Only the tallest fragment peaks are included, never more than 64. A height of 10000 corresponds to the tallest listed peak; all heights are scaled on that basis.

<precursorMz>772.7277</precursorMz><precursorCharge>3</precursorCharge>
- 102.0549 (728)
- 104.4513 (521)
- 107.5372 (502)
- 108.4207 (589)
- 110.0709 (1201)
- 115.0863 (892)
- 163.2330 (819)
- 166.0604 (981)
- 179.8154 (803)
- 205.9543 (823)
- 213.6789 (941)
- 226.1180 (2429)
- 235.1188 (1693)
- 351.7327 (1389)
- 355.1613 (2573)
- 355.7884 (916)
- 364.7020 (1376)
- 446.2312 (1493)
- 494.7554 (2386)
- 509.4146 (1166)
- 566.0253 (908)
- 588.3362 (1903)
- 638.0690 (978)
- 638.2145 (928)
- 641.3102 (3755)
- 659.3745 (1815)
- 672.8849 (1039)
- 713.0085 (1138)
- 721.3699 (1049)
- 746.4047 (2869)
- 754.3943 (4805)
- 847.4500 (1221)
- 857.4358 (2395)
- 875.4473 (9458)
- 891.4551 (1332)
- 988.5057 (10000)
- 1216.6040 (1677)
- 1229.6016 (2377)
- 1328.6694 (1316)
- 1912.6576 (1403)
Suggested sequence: [+229.1629]-MNLASEPQEVPHIGSAHNR
Probability correct: 99%
Theoretical neutral mass: 2315.1644 Da | Error: -1.3 ppm | Bond coverage: 9 of 18 | Species: Felis catus | Neutral mass: 2315.161 Da
Fragment assignments:
- y9, 988.5057
- b6, 875.4473
- y7, 754.3943
- y6, 641.3102
- b5, 746.4047
- internal-EPQ, 355.1613
- internal-PQ, 226.1180
- b6-H2O, 857.4358
- y9++, 494.7554
- b9, 1229.6016
- b3, 588.3362
- b4, 659.3745
- internal-PH, 235.1188
- y8++, 446.2312
- y8, 891.4551
- b10, 1328.6694
- a6, 847.4500
- Imm-H, 110.0709
- y13++, 721.3699
- Imm-E, 102.0549

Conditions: Sample organism: Felis catus. Recorded for this sample: material: kidney medulla. Proteolysis was carried out with trypsin. Tandem mass spectra were obtained on Orbitrap Fusion Lumos.